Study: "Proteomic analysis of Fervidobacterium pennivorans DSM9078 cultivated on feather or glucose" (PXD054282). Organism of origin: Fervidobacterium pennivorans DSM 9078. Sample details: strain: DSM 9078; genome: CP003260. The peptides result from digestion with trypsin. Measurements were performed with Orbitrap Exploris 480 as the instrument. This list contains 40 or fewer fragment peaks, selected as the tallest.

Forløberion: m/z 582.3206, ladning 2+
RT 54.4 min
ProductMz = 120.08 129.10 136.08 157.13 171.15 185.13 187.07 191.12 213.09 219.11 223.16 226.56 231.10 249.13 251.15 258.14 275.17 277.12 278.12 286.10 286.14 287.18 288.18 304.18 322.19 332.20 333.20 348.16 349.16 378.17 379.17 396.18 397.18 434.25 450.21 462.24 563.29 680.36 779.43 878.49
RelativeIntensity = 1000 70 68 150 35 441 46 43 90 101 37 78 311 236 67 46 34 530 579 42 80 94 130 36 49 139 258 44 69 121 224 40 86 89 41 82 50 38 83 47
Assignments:
y2: 275.17
y5: 680.36
y6: 779.43
y7: 878.49
b2: 187.07
b3: 286.14
y1-H2O: 129.10
a3: 258.14
Imm-Y: 136.08
Match: ADVVVEYIQK
Assignment confidence: 80%